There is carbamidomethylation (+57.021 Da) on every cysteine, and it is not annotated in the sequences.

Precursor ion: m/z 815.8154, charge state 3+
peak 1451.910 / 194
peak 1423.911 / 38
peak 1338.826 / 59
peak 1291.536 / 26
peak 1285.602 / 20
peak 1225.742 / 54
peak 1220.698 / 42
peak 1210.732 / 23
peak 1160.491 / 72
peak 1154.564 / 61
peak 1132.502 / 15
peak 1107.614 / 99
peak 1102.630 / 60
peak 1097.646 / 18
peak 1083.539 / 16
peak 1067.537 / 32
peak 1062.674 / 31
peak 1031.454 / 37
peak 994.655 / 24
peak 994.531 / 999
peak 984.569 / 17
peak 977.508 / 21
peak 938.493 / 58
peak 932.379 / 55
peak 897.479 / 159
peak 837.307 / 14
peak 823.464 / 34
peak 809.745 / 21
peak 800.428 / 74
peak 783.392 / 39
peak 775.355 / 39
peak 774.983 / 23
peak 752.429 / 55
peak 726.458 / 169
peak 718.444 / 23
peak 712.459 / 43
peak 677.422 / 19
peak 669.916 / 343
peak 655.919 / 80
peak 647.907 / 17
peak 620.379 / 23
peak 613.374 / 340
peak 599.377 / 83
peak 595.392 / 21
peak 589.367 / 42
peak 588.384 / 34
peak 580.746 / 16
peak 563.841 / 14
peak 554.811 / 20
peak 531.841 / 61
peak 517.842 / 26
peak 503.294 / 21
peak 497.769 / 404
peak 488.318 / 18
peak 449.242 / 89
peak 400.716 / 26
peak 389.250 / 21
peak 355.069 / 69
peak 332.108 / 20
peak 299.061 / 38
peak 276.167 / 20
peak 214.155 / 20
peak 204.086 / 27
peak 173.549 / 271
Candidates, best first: {"IKGLVRAPQVYILPPPAEQLSR": "90%"}
Modifications: none
Calculated mass: 2444.4267 Da
Share of listed intensity explained: 68%
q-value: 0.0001
Precursor neutral mass: 2444.424 Da
Residues whose order the peaks leave open: I1-K2, G3-V10, P16-E18, Q19-R22
Interpreted peaks:
peak 1451.910 / 194 b13
peak 1423.911 / 38 a13
peak 1338.826 / 59 b12
peak 1291.536 / 26 n/a
peak 1285.602 / 20 n/a
peak 1225.742 / 54 b11
peak 1220.698 / 42 y11
peak 1210.732 / 23 n/a
peak 1160.491 / 72 n/a
peak 1154.564 / 61 n/a
peak 1132.502 / 15 n/a
peak 1107.614 / 99 y10
peak 1102.630 / 60 y20^2
peak 1097.646 / 18 n/a
peak 1083.539 / 16 n/a
peak 1067.537 / 32 n/a
peak 1062.674 / 31 b10
peak 1031.454 / 37 n/a
peak 994.655 / 24 n/a
peak 994.531 / 999 y9
peak 984.569 / 17 n/a
peak 977.508 / 21 y9-NH3
peak 938.493 / 58 n/a
peak 932.379 / 55 n/a
peak 897.479 / 159 y8
peak 837.307 / 14 n/a
peak 823.464 / 34 n/a
peak 809.745 / 21 n/a
peak 800.428 / 74 y7
peak 783.392 / 39 y7-NH3
peak 775.355 / 39 n/a
peak 774.983 / 23 b14^2
peak 752.429 / 55 n/a
peak 726.458 / 169 b13^2
peak 718.444 / 23 n/a
peak 712.459 / 43 n/a
peak 677.422 / 19 n/a
peak 669.916 / 343 b12^2
peak 655.919 / 80 n/a
peak 647.907 / 17 n/a
peak 620.379 / 23 n/a
peak 613.374 / 340 b11^2
peak 599.377 / 83 n/a
peak 595.392 / 21 n/a
peak 589.367 / 42 n/a
peak 588.384 / 34 n/a
peak 580.746 / 16 n/a
peak 563.841 / 14 n/a
peak 554.811 / 20 n/a
peak 531.841 / 61 b10^2
peak 517.842 / 26 n/a
peak 503.294 / 21 y4
peak 497.769 / 404 y9^2
peak 488.318 / 18 n/a
peak 449.242 / 89 y8^2
peak 400.716 / 26 y7^2
peak 389.250 / 21 n/a
peak 355.069 / 69 n/a
peak 332.108 / 20 n/a
peak 299.061 / 38 n/a
peak 276.167 / 20 n/a
peak 214.155 / 20 n/a
peak 204.086 / 27 n/a
peak 173.549 / 271 n/a

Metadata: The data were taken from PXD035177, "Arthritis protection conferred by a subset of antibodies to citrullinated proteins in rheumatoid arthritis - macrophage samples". The specimen is from Mus musculus. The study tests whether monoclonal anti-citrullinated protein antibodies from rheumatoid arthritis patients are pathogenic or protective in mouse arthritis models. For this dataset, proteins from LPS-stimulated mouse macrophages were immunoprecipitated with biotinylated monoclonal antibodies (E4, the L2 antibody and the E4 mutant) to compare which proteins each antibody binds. Sample conditions: material: macrophage protein extract; treatment: LPS stimulation overnight; dose: 500 ng/ml LPS; extract: immunoprecipitation with biotinylated monoclonal antibody. Digestion enzyme: trypsin. Instrument and fragmentation method: Orbitrap Fusion Lumos, HCD.